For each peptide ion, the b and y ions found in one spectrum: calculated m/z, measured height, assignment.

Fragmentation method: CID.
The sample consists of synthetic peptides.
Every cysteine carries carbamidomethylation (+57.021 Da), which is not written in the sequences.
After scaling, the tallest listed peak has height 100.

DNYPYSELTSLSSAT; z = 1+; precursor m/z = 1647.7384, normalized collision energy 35
490.19	6	b4
565.28	9	y6
779.41	32	y8
869.33	18	b7
908.46	10	y9
982.42	69	b8
995.49	23	y10
1083.46	79	b9
1170.49	72	b10
1255.61	100	y12
1283.58	96	b11
1370.61	56	b12
1418.67	47	y13
1457.64	50	b13
1528.68	91	b14
1532.71	12	y14

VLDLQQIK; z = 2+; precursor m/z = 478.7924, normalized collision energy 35
147.11	2	y1
213.16	22	b2
260.20	2	y2
315.20	1	y5^2
328.19	10	b3
372.72	1	y6^2
388.26	5	y3
429.26	6	y7^2
441.27	4	b4
516.31	10	y4
569.33	3	b5
629.40	11	y5
697.39	2	b6
744.43	100	y6
810.47	8	b7
857.51	7	y7

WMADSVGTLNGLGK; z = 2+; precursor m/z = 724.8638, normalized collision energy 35
204.13	1	y2
317.22	3	y3
318.13	16	b2
374.24	7	y4
380.22	1	y8^2
389.16	9	b3
473.27	1	y10^2
488.28	15	y5
504.19	15	b4
566.30	4	y12^2
591.22	6	b5
601.37	14	y6
631.82	3	y13^2
690.29	23	b6
702.41	23	y7
747.31	4	b7
759.44	100	y8
848.36	4	b8
858.50	20	y9
945.54	26	y10
961.44	6	b9
1060.56	24	y11
1075.49	4	b10
1131.60	87	y12
1132.51	30	b11
1245.59	8	b12
1262.64	4	y13
1302.61	2	b13